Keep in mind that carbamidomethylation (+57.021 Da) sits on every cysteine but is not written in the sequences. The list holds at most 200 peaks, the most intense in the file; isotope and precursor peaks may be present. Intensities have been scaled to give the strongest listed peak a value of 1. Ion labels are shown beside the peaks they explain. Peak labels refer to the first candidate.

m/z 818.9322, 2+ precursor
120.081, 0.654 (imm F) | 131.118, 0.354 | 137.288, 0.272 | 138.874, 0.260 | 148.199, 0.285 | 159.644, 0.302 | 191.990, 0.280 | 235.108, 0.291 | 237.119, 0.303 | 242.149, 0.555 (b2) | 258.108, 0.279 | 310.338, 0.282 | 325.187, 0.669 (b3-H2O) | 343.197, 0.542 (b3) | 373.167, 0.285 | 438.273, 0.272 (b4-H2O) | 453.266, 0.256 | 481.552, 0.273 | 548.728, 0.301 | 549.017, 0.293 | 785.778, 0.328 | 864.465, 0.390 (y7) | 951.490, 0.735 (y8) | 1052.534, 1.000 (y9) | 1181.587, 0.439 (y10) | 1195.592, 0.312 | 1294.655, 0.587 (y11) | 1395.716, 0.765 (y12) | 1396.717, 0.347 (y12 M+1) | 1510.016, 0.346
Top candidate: IQTLETSVENFLSR
P(correct): 0.90
PTMs: none
Matched intensity: 57%
Bonds covered: 6 of 13
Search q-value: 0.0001

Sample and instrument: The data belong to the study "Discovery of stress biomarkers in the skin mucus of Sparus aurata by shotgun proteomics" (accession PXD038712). The sample analysed here came from Sparus aurata. Conditions of this sample: material: skin mucus; treatment: hypoxia. Enzyme used for proteolysis: trypsin. The data come from Q Exactive.